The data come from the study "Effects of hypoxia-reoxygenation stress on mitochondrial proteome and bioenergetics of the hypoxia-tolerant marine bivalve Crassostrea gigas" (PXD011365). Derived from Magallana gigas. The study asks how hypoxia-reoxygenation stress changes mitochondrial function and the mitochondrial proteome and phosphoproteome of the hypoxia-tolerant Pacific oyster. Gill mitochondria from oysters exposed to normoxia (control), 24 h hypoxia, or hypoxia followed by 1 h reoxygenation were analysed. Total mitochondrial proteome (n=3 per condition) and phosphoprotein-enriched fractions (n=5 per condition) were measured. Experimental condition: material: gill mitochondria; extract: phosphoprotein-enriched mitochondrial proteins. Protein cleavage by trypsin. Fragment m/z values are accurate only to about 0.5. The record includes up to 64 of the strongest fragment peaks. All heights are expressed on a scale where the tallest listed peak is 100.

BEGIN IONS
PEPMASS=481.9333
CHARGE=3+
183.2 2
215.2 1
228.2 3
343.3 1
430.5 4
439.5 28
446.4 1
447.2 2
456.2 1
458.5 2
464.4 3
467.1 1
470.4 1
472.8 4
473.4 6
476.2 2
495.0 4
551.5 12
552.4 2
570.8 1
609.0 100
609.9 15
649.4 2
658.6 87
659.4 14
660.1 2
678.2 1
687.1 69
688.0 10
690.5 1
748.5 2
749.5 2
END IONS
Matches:
  AGVDLEGVKEWLK - very strong, 99%
Elemental formula: C66H106N16O20 | Mass error: +0.8 ppm | Cleavages seen: 6 of 12
Annotated peaks:
228.2: b3
430.5: y7(2+)
439.5: y11(3+)
458.5: y12(3+)
495.0: y8(2+)
551.5: y9(2+)
609.0: y10(2+)
658.6: y11(2+)
687.1: y12(2+)